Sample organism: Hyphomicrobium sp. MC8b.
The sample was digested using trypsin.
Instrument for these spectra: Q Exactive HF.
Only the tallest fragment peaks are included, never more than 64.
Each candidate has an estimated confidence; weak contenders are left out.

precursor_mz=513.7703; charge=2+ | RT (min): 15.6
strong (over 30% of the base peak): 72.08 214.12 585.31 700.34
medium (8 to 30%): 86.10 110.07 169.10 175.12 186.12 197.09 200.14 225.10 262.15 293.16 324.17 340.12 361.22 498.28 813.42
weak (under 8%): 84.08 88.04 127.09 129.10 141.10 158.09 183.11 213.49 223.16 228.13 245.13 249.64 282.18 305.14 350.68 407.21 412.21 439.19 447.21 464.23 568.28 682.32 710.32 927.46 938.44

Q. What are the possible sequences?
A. {"VNLDSHVSR": "almost certain"}

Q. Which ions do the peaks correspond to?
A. V immonium 72.08, L/I immonium 86.10, D immonium 88.04, H immonium 110.07, y1-NH3 158.09, y1 175.12, a2 186.12, b2-NH3 197.09, internal NL-CO 200.14, b2 214.12, internal SH 225.10, internal NL 228.13, y2-NH3 245.13, y4++ 249.64, y2 262.15, y5++ 293.16, internal SHV 324.17, internal DSH 340.12, y6++ 350.68, y3 361.22, y7++ 407.21, internal DSHV 439.19, y8++ 464.23, y4 498.28, y5-NH3 568.28, y5 585.31, y6-H2O 682.32, y6 700.34, y7 813.42, y8 927.46